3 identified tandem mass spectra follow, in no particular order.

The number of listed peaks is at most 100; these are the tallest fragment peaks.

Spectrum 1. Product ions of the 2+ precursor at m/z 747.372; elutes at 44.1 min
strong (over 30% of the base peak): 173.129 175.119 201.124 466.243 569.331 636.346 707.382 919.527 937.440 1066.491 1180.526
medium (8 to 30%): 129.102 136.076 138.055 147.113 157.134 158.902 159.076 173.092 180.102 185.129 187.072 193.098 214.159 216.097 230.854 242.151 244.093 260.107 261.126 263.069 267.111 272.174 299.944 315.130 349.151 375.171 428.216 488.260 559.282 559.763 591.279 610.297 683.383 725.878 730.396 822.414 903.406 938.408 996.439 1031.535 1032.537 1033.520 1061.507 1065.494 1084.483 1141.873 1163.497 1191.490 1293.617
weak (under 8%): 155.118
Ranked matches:
#1 LSINEDN(deam)AGIGYAR (0.99)
Modifications: deamidation on N7 | Theoretical neutral mass: 1492.7158 Da | Neutral mass: 1492.729 Da
Peak assignments:
| m/z | ion |
|---|---|
| 175.119 | y1 |
| 466.243 | y4 |
| 636.346 | y6 |
| 707.382 | y7 |
| 822.414 | y8 |
| 937.440 | y9 |
| 1066.491 | y10 |
| 1180.526 | y11 |
| 1293.617 | y12 |
| 201.124 | b2 |
| 1163.497 | y11-NH3 |
| 173.129 | a2 |
| 242.151 | internal AGI |
| 244.093 | internal N(deam)AG |
| 136.076 | immonium Y |

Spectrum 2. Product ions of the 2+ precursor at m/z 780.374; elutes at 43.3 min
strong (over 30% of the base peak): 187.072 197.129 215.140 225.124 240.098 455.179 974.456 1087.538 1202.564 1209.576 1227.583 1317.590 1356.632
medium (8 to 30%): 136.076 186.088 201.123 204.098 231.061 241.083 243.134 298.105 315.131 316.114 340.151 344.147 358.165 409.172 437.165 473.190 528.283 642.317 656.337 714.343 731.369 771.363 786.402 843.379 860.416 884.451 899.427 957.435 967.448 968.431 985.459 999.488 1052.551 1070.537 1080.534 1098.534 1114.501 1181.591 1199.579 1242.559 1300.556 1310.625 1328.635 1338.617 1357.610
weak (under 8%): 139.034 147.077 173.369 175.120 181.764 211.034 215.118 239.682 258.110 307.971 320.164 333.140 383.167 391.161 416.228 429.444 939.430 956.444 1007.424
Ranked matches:
#1 ELDDLNERLEEQG (0.99)
Modifications: none | Theoretical neutral mass: 1558.7111 Da | Neutral mass: 1558.733 Da
Peak assignments:
| m/z | ion |
|---|---|
| 204.098 | y2 |
| 333.140 | y3 |
| 731.369 | y6 |
| 860.416 | y7 |
| 974.456 | y8 |
| 1087.538 | y9 |
| 1202.564 | y10 |
| 1317.590 | y11 |
| 243.134 | b2 |
| 358.165 | b3 |
| 473.190 | b4 |
| 985.459 | b8 |
| 1098.534 | b9 |
| 1227.583 | b10 |
| 1356.632 | b11 |
| 186.088 | y2-H2O |
| 187.072 | y2-NH3 |
| 315.131 | y3-H2O |
| 316.114 | y3-NH3 |
| 714.343 | y6-NH3 |
| 843.379 | y7-NH3 |
| 956.444 | y8-H2O |
| 957.435 | y8-NH3 |
| 1300.556 | y11-NH3 |
| 225.124 | b2-H2O |
| 340.151 | b3-H2O |
| 455.179 | b4-H2O |
| 967.448 | b8-H2O |
| 968.431 | b8-NH3 |
| 1080.534 | b9-H2O |
| 1209.576 | b10-H2O |
| 1338.617 | b11-H2O |
| 215.140 | a2 |
| 1328.635 | a11 |
| 771.363 | p-H2O(2+) |
| 231.061 | internal DD |
| 240.098 | internal EQ-H2O |
| 258.110 | internal EQ |
| 344.147 | internal LDD |

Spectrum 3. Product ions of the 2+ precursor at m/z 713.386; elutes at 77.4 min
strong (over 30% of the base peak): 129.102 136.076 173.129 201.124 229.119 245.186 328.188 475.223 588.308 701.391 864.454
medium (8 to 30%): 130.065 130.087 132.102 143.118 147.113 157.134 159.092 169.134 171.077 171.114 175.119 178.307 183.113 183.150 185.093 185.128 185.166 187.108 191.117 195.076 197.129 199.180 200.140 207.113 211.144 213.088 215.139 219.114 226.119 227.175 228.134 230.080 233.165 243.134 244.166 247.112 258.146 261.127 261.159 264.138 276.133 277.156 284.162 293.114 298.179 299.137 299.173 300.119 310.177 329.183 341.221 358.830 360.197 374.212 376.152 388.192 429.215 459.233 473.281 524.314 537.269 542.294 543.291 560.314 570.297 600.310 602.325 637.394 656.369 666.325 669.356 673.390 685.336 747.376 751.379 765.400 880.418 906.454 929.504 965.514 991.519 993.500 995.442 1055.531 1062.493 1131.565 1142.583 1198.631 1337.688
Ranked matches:
#1 DLVM(ox)LLYETSLL (0.99)
Modifications: oxidation on M4 | Theoretical neutral mass: 1424.7473 Da | Neutral mass: 1424.757 Da
Peak assignments:
| m/z | ion |
|---|---|
| 132.102 | y1 |
| 245.186 | y2 |
| 229.119 | b2 |
| 328.188 | b3 |
| 475.223 | b4 |
| 588.308 | b5 |
| 701.391 | b6 |
| 864.454 | b7 |
| 993.500 | b8 |
| 227.175 | y2-H2O |
| 310.177 | b3-H2O |
| 570.297 | b5-H2O |
| 637.394 | b6-CH4SO |
| 929.504 | b8-CH4SO |
| 201.124 | a2 |
| 560.314 | a5 |
| 360.197 | internal LVM(ox) |
| 374.212 | internal M(ox)LL |
| 473.281 | internal LVM(ox)L |
| 136.076 | immonium Y |

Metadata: Recorded for this sample: organism: Diploria labyrinthiformis; material: coral nubbin (tissue with skeleton). The sample was digested using trypsin. Acquired on Orbitrap Fusion Lumos.